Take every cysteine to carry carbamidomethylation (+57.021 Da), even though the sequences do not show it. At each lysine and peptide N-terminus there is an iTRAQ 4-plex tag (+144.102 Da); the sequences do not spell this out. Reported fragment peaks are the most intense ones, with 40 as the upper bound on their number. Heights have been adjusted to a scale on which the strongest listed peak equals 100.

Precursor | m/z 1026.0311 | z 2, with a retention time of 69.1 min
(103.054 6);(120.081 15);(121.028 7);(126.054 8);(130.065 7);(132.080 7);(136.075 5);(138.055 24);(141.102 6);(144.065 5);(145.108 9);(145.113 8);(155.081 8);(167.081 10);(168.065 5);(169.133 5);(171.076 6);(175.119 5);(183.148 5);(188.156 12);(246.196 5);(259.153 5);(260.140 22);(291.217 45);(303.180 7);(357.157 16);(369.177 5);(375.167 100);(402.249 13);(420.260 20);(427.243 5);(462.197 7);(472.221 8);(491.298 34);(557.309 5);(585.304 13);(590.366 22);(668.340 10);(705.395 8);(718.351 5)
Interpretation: DDPLTNLNTAFDVAEK, 0.99
Modifications: only the fixed ones
Theoretical neutral mass: 2050.0462 Da
Matched intensity: 64%
From protein: Alpha-actinin-1 (ACTN1, P12814)
Protein positions: 199-214
Species: Homo sapiens
Order not fixed by the main ion series: T5-F11
Assigned peaks: 375.167 is b(2) | 291.217 is y(1) | 491.298 is y(3) | 590.366 is y(4) | 260.140 is b(1) | 420.260 is y(2) | 357.157 is b(2)-H2O | 120.081 is imm F | 402.249 is y(2)-H2O | 585.304 is b(4) | 668.340 is b(5)-H2O | 705.395 is y(5) | 472.221 is b(3) | 557.309 is a(4)

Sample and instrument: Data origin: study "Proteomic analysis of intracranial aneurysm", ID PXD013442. The sample was prepared from Homo sapiens. Protein digestion was performed with trypsin. Measured on LTQ Orbitrap (HCD).